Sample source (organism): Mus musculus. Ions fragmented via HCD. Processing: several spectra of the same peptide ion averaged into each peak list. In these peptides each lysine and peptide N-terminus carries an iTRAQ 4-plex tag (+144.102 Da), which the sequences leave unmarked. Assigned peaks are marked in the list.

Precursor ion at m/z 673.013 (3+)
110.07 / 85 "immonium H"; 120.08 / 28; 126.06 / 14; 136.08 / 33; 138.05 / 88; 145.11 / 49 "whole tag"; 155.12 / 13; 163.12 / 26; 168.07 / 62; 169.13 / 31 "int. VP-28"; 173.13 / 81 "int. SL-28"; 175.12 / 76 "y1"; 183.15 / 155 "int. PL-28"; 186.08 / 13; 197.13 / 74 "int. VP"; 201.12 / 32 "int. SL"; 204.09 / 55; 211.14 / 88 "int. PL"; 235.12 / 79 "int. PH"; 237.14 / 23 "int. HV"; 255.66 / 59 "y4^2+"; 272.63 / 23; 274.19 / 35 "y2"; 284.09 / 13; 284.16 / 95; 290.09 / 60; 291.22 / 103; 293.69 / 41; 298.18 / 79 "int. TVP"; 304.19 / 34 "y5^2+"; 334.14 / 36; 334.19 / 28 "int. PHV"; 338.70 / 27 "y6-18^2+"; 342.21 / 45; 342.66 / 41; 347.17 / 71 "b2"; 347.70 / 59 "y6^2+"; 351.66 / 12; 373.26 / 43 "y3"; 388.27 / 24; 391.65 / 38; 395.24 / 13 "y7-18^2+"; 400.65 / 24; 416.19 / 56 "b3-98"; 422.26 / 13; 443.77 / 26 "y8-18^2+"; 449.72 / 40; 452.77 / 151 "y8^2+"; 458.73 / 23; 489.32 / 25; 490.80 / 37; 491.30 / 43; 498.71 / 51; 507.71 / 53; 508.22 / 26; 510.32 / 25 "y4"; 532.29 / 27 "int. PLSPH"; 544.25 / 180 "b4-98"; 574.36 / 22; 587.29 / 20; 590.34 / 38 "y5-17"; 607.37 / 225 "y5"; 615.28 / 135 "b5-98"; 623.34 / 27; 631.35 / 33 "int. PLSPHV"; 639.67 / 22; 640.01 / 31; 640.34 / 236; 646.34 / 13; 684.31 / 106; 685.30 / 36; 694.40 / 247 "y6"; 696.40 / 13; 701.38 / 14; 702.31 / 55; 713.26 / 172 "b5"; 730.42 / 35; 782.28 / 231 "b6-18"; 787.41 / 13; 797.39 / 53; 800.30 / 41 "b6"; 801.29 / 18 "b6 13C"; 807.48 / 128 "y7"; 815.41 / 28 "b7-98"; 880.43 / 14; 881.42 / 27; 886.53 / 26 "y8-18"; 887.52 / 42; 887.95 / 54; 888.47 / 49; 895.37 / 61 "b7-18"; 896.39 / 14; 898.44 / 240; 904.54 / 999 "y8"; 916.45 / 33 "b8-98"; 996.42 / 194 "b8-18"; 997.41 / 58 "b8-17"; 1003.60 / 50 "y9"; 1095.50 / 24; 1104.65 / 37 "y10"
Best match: SDS[Phospho]QASLTVPLSPHVVR (good, 90%); alternatively S[Phospho]DSQASLTVPLSPHVVR (speculative, 5%)
Positional isomers that this scan does not fully resolve.
Modified residues: phosphorylation on S3 | Backbone bonds with an ion: 13 of 16 | Source protein: Guanine nucleotide exchange protein SMCR8 (Smcr8, Q3UMB5) | Protein positions: 486-502 | Organism: Mus musculus